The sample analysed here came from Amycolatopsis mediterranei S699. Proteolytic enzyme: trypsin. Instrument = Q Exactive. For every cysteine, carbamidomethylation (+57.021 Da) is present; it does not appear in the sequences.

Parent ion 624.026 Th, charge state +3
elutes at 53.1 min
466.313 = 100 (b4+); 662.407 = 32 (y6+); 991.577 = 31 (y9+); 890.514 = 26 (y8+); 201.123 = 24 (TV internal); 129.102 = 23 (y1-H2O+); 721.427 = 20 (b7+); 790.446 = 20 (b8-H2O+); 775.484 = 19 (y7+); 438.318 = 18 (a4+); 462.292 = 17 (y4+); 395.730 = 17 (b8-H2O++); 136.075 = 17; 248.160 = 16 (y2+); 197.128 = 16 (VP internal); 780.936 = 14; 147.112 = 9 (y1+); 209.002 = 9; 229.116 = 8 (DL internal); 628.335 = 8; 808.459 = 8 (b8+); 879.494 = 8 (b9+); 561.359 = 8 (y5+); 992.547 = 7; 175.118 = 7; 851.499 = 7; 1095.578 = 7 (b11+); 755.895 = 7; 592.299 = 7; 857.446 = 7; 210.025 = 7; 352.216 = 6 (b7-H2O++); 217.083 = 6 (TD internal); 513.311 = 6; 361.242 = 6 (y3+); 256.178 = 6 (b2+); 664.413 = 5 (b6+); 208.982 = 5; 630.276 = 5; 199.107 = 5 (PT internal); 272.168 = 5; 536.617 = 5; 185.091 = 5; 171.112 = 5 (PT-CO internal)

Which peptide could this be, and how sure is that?
RVPIPTGSATDLTVTLTK (near certain, 99%)

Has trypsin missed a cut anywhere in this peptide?
n = 1; after R1.

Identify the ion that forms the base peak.
It is b4+ at m/z 466.313: the first 4 residues (RVPI), charge 1+.